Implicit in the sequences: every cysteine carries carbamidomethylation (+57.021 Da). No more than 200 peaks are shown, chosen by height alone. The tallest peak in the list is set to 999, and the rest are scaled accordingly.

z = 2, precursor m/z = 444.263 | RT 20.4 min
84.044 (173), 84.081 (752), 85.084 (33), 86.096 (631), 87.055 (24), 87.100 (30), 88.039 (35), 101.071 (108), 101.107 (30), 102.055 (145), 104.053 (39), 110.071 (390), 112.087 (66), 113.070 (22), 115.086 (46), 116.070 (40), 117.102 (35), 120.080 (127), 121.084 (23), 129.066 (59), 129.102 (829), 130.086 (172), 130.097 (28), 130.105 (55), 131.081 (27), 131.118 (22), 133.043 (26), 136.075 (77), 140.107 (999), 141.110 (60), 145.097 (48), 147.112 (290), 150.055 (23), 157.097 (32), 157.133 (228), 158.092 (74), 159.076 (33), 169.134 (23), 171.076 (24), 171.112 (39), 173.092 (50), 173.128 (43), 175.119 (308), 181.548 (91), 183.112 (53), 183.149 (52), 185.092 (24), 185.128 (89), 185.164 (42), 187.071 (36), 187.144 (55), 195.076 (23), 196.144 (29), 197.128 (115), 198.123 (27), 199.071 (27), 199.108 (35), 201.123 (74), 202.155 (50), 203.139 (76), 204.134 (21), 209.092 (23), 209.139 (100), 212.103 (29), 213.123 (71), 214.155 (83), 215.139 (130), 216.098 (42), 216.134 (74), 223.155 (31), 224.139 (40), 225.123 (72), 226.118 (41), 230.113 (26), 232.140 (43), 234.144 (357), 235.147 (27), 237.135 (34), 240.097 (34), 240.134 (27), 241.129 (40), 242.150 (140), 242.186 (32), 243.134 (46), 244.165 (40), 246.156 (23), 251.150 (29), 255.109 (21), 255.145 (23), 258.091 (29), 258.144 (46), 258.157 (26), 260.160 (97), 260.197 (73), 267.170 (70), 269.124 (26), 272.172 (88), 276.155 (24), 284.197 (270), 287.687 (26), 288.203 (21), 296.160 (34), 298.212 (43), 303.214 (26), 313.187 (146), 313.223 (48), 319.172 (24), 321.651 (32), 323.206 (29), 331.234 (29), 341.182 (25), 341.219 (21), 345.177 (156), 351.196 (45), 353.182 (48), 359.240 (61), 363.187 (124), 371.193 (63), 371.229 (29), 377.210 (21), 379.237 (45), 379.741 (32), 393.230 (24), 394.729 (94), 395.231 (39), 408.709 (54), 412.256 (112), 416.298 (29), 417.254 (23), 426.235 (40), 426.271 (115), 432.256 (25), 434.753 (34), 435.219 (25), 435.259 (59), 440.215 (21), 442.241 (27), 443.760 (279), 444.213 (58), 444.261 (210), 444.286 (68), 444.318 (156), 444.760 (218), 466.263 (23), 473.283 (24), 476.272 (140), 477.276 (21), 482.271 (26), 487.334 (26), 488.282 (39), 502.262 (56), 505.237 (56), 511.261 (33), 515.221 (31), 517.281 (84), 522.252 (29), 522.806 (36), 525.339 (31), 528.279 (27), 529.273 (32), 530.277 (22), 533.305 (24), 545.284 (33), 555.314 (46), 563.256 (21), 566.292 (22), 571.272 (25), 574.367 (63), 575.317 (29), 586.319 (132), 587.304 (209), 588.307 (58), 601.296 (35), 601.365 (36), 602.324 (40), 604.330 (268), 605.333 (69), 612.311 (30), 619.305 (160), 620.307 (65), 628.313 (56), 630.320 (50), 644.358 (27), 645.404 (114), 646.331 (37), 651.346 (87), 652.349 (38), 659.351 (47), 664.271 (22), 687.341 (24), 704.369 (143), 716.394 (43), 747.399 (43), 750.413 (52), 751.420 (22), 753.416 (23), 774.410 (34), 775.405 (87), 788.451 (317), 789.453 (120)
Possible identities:
  VK[+56.0262]QIESK (0.90)
Mods: propionylation on K2 | Species: Homo sapiens | Order not shown by the fragments: none
Labelled peaks: 147.112 y1 | 234.144 y2 | 363.187 y3 | 476.272 y4 | 604.330 y5 | 788.451 y6 | 394.729 y6 2+ | 284.197 b2 | 412.256 b3 | 525.339 b4 | 129.102 y1-H2O | 130.086 y1-NH3 | 216.134 y2-H2O | 345.177 y3-H2O | 586.319 y5-H2O | 587.304 y5-NH3 | 267.170 b2-NH3 | 435.259 precursor-H2O 2+ | 444.261 precursor 2+ | 353.182 internal QIE-H2O | 371.193 internal QIE | 426.271 internal K[+56.0262]QI | 555.314 internal K[+56.0262]QIE | 84.044 imm. E-H2O | 84.081 imm. K-NH3 | 86.096 imm. L/I | 101.071 imm. Q | 101.107 imm. K | 102.055 imm. E | 85.084 imm. K-NH3 isotope | 87.100 imm. L/I isotope | 130.105 y1-H2O isotope | 235.147 y2 isotope | 395.231 y6 2+ isotope | 444.760 precursor 2+ isotope | 477.276 y4 isotope | 588.307 y5-NH3 isotope | 605.333 y5 isotope | 789.453 y6 isotope

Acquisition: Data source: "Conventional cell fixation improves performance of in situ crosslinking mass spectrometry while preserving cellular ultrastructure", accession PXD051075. The study's record names Escherichia coli and Homo sapiens. Sample conditions: strain: A549; material: cells; treatment: 4% formaldehyde fixation; dose: 1 mM labeling reagent; time: 30 min labeling; medium: Ham's F-12K with 10% FBS. Peptides were generated by digestion with trypsin. Note that the data were acquired on Orbitrap Eclipse with HCD fragmentation.